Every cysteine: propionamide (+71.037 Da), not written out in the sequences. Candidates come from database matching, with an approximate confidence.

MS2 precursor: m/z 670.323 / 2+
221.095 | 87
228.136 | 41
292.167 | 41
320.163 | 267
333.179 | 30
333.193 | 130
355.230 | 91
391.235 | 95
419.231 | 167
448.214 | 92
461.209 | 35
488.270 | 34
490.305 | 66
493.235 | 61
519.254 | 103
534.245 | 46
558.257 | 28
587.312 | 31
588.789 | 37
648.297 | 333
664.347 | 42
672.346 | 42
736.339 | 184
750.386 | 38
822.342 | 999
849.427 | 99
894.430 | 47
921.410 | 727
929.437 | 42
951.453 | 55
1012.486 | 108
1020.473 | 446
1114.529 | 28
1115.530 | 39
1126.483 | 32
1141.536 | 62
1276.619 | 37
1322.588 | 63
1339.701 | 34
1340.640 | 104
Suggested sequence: YGVVVCEADTGR
Confidence in the match: very strong
Monoisotopic mass: 1338.6238 Da
Share of listed intensity explained: 71%
Protein match: Mannose-1-phosphate guanylyltransferase catalytic subunit beta (GMPPB, Q9Y5P6)
Location: 144-155
Neutral mass: 1338.631 Da
Labelled peaks: 221.095 b2+, 292.167 a3+, 320.163 b3+, 333.193 y3+, 391.235 a4+, 419.231 b4+, 448.214 y4+, 461.209 y8++, 519.254 y5+, 588.789 y11++, 648.297 y6+, 822.342 y7+, 921.410 y8+, 1020.473 y9+

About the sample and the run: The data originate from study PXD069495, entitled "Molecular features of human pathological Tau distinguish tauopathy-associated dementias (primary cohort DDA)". Source organism: Homo sapiens. Sample details: material: cerebral cortex; clinical group: Alzheimer disease; extract: sarkosyl-insoluble fraction. Proteins were digested with trypsin. Spectra were acquired on timsTOF Pro.